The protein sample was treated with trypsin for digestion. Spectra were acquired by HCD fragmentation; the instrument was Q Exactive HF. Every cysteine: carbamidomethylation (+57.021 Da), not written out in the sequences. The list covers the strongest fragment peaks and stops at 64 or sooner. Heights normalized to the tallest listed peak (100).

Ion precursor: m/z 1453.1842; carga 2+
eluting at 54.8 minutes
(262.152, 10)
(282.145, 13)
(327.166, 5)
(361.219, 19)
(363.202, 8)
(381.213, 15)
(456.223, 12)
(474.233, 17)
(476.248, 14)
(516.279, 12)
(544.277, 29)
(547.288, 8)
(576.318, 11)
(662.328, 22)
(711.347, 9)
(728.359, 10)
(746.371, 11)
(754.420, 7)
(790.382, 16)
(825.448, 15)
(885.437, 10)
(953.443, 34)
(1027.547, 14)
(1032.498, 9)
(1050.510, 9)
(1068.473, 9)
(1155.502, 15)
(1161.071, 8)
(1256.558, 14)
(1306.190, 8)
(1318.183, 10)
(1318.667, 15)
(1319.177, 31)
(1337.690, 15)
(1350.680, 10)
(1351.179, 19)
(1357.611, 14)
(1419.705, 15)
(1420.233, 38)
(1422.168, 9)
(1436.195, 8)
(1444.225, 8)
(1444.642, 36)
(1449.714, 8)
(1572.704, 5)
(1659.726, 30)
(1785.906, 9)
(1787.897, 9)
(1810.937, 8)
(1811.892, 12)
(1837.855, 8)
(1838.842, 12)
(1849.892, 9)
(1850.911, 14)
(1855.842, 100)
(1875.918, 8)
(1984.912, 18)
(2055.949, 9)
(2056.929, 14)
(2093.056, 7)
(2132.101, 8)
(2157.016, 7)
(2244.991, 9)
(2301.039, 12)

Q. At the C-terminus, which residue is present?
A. Arginine, symbol R.

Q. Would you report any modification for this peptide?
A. No modifications to list.

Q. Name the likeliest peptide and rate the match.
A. SIFSGIGSTAEPVSQSTTSDYQWDVSR
Estimated confidence: 99%

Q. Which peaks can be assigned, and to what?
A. 262.152 -> y2, 361.219 -> y3, 476.248 -> y4, 662.328 -> y5, 790.382 -> y6, 953.443 -> y7, 1068.473 -> y8, 1155.502 -> y9, 1256.558 -> y10, 1357.611 -> y11, 1444.642 -> y12, 1572.704 -> y13, 1659.726 -> y14, 1855.842 -> y16, 1984.912 -> y17, 2055.949 -> y18, 2157.016 -> y19, 2301.039 -> y21, 1050.510 -> b11, 1837.855 -> b19, 1838.842 -> y16-NH3, 474.233 -> b5-H2O, 1032.498 -> b11-H2O

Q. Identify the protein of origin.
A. Protein LYRIC (MTDH, Q86UE4), residues 344 to 370.